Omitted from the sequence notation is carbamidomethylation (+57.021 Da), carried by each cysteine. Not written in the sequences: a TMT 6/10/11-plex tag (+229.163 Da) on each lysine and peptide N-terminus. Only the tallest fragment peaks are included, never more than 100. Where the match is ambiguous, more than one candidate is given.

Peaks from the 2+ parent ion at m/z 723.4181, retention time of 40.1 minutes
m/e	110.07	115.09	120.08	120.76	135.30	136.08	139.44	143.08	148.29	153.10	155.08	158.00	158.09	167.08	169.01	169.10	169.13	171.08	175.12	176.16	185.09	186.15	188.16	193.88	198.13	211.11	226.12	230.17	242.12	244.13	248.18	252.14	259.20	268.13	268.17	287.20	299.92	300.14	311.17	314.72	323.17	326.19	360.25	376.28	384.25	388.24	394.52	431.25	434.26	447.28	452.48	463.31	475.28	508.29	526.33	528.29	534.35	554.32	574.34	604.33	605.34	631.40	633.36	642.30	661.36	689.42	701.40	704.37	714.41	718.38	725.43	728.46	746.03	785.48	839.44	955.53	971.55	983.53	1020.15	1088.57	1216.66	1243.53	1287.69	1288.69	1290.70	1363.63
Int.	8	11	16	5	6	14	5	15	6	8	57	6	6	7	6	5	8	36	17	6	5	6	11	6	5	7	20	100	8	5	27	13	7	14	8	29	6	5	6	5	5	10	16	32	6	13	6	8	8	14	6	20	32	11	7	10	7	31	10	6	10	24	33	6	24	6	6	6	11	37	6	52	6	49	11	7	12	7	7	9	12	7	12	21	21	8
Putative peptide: GTSWGPPASK, almost certain
Precursor mass error: +9.4 ppm; Backbone bonds with an ion: 9 of 9
Assignments: 376.28 is y1; 463.31 is y2; 534.35 is y3; 631.40 is y4; 728.46 is y5; 785.48 is y6; 287.20 is b1; 388.24 is b2; 475.28 is b3; 661.36 is b4; 718.38 is b5; 983.53 is b8; 259.20 is a1; 360.25 is a2; 447.28 is a3; 633.36 is a4; 955.53 is a8; 714.41 is prec-H2O^2; 252.14 is int GPP; 323.17 is int GPPA; 230.17 is whole tag

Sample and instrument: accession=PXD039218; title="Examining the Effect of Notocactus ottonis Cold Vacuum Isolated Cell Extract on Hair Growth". Sample conditions: organism: Mus musculus; material: skin; treatment: vehicle (propylene glycol, ethanol, water); time: 1 week; fraction: 4. Peptides were generated by digestion with trypsin. Tandem mass spectra were obtained on Q Exactive by means of HCD fragmentation.